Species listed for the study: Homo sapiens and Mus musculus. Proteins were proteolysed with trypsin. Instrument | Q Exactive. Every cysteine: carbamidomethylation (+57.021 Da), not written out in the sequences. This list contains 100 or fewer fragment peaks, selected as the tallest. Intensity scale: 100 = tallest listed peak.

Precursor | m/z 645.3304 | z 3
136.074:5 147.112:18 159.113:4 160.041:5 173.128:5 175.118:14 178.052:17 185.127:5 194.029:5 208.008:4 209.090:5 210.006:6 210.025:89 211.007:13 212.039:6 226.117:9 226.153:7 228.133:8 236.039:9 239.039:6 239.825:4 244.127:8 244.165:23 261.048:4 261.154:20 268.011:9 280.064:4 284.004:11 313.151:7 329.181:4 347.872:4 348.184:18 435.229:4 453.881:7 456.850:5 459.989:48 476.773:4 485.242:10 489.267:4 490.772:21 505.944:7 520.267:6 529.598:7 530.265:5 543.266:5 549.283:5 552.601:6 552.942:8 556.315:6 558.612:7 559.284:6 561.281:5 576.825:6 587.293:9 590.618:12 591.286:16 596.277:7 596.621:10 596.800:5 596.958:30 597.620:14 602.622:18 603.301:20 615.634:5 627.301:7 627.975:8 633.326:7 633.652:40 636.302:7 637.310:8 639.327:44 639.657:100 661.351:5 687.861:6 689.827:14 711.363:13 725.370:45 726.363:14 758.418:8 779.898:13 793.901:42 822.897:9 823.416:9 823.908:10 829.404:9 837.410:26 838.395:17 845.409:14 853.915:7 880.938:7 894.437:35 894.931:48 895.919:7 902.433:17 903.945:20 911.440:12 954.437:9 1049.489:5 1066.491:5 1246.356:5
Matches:
1. INTARPGGGRPGWEHSNK	highly likely
Precursor mass error: +1.4 ppm
Matched intensity: 39%
Cleavages seen: 8 of 17
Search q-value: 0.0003
Residues whose order the peaks leave open: I1-N2, A4-R5, P6-R10, P11-E14
Ions assigned: 147.112 -> y1, 228.133 -> b2, 244.127 -> y2-NH3, 261.154 -> y2, 329.181 -> b3, 348.184 -> y3, 485.242 -> y4, 490.772 -> b10²⁺, 556.315 -> b5, 559.284 -> b12-NH3²⁺, 596.277 -> y5-H2O, 639.327 -> parent-H2O³⁺, 639.657 -> parent-NH3³⁺, 689.827 -> y13²⁺, 725.370 -> b14²⁺, 793.901 -> b15²⁺, 837.410 -> b16²⁺, 845.409 -> y16-NH3²⁺, 853.915 -> y16²⁺, 894.437 -> b17²⁺, 894.931 -> b17²⁺+i, 902.433 -> y17-NH3²⁺, 954.437 -> y8